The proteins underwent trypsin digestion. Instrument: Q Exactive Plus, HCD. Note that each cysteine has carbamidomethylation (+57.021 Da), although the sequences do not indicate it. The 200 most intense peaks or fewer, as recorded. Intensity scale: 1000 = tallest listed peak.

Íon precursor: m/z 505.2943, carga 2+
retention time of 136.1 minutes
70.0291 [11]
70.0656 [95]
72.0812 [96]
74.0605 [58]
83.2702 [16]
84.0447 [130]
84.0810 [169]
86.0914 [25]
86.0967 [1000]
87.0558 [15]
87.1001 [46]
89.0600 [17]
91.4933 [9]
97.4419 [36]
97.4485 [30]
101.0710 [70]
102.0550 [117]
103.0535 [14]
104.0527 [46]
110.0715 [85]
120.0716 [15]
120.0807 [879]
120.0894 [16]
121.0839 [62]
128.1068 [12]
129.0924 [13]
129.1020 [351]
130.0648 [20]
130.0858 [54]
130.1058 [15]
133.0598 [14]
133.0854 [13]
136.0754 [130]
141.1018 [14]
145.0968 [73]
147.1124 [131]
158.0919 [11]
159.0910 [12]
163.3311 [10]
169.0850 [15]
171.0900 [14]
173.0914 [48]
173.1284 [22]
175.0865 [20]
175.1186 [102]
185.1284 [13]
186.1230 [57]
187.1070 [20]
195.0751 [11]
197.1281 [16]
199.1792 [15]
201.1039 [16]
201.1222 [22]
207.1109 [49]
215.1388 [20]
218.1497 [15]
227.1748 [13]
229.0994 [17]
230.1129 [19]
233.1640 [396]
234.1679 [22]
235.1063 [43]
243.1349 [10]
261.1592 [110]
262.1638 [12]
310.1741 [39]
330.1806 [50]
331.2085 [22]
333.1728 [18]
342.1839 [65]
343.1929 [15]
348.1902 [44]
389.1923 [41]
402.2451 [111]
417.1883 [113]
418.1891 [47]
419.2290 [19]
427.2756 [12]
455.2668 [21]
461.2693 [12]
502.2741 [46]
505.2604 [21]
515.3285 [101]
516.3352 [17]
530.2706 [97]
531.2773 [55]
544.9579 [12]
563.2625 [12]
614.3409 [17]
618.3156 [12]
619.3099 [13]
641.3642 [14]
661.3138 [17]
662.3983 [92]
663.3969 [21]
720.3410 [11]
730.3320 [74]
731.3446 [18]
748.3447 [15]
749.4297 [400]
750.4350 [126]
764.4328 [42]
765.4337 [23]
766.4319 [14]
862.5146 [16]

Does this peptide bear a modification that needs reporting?
No, nothing to report.

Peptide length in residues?
9 residues long.

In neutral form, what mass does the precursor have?
Neutral mass = 2 × (m/z − 1.00728) = 1008.574 Da.

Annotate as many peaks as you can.
175.1186 y1 +R, 331.2085 y3 +VG, 402.2451 y4 +A, 515.3285 y5 +L, 662.3983 y6 +F, 749.4297 y7 +S, 862.5146 y8 +L, 261.1592 b2 +FL, 348.1902 b3 +S, 158.0919 y1-NH3, 330.1806 b3-H2O, 233.1640 a2, 173.1284 LS-CO internal, 185.1284 LA internal, 201.1222 LS internal, 207.1109 SF-CO internal, 235.1063 SF internal, 419.2290 SFLA internal, 72.0812 imm V, 86.0967 imm L/I, 120.0807 imm F, 87.1001 imm L/I iso1, 121.0839 imm F iso1, 234.1679 a2 iso1, 262.1638 b2 iso1, 516.3352 y5 iso1, 663.3969 y6 iso1, 750.4350 y7 iso1

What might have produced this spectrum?
1. FLSFLAVGR - high

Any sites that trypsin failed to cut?
Missed cleavages: none.